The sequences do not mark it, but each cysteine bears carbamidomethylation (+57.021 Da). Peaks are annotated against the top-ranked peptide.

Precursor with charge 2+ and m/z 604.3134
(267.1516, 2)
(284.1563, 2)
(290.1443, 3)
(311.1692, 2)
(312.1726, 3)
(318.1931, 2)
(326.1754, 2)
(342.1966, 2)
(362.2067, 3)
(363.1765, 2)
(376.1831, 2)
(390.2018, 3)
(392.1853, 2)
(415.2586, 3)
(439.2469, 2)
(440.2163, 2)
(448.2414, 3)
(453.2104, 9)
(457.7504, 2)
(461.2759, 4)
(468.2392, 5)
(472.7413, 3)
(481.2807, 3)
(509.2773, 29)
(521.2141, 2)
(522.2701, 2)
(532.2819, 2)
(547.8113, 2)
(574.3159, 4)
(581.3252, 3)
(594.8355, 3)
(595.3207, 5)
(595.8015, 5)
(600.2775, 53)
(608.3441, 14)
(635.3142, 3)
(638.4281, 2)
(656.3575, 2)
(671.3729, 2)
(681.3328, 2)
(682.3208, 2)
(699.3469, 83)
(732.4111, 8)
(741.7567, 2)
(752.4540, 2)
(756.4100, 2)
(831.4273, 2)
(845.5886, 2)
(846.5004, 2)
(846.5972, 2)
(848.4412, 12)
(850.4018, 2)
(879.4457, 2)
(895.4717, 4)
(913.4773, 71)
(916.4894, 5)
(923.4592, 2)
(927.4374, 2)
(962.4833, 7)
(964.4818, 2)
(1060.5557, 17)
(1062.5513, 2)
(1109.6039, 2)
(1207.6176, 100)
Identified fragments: y2 +DR 290.1443, y3 +Y 453.2104, y4 +F 600.2775, y5 +V 699.3469, y6 +K[hydroxyisobutyryl] 913.4773, y7 +F 1060.5557, b3 +FFK[hydroxyisobutyryl] 509.2773, b4 +V 608.3441, y5-H2O 681.3328, y5-NH3 682.3208, y6-H2O 895.4717, y6-H2O²⁺ 448.2414, y7-NH3²⁺ 522.2701, a2 267.1516, a3 481.2807, precursor-NH3²⁺ 595.8015, precursor 1207.6176, FK[hydroxyisobutyryl] internal 362.2067, FK[hydroxyisobutyryl]V internal 461.2759
Best match: FFK[hydroxyisobutyryl]VFYDR (90%)
Modifications: hydroxyisobutyrylation on K3
Precursor error: +4.1 ppm
Matched intensity: 77%
Protein: Inositol 1,4,5-trisphosphate-gated calcium channel ITPR1 (Itpr1, P11881)
Species: Mus musculus
Observed mass: 1206.612 Da
Residues whose order the peaks leave open: D7-R8

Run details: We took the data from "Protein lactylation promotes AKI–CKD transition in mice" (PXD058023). The analysed material came from Mus musculus. The sample: material: kidney. Proteins were digested with trypsin. The experiment used timsTOF Pro as its mass spectrometer. Fragments with a clear isotope pattern were recalculated as singly charged ions.